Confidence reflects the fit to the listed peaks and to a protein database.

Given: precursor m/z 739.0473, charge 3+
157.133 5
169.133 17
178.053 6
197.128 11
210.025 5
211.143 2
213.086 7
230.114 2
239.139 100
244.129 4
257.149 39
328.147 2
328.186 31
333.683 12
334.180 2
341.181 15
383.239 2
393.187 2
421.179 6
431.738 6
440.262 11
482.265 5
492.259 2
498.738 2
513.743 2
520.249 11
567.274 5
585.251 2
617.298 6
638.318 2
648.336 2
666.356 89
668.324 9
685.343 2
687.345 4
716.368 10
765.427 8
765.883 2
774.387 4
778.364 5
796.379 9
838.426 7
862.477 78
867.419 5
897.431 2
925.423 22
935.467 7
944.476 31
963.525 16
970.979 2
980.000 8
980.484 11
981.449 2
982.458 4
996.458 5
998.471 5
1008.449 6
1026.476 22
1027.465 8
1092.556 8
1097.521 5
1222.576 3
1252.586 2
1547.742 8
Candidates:
1. [Acetyl]-TIAPDKPETQETPVPEGHVK	very strong
Modified residues: acetylation on the N-terminus; Monoisotopic mass: 2214.1168 Da; Precursor mass error: +1.5 ppm; Explained intensity: 76%; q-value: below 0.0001; Protein's organism: Amycolatopsis mediterranei; Neutral mass: 2214.120 Da; Order not shown by the fragments: T1-I2, P4-D5, P7-Q10, P13-V14, P15-E16, H18-K20
What each peak is: 383.24 (y3), 440.26 (y4), 666.36 (y6), 333.68 (y6(2+)), 862.48 (y8), 431.74 (y8(2+)), 963.53 (y9), 482.27 (y9(2+)), 1092.56 (y10), 1547.74 (y14), 774.39 (y14(2+)), 838.43 (y15(2+)), 944.48 (y17(2+)), 980.00 (y18(2+)), 257.15 (b2), 328.19 (b3), 1252.59 (b11), 648.34 (y6-H2O), 765.88 (y14-NH3(2+)), 935.47 (y17-H2O(2+)), 970.98 (y18-H2O(2+)), 239.14 (b2-H2O), 668.32 (b12-H2O(2+)), 169.13 (int(PV-CO)), 197.13 (int(PV)), 213.09 (int(PD)), 230.11 (int(TQ)), 244.13 (int(DK)), 341.18 (int(PDK)), 421.18 (int(PEGH)), 520.25 (int(PEGHV)), 567.27 (int(PDKPE)), 585.25 (int(PETQE))

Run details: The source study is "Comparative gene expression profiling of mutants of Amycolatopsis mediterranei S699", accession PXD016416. Sample source (organism): Amycolatopsis mediterranei S699. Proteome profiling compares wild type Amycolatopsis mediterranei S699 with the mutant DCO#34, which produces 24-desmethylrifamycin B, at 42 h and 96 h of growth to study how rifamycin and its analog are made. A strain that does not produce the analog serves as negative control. Recorded for this sample: material: cells. Cleaved with trypsin. For these measurements the instrument was Q Exactive.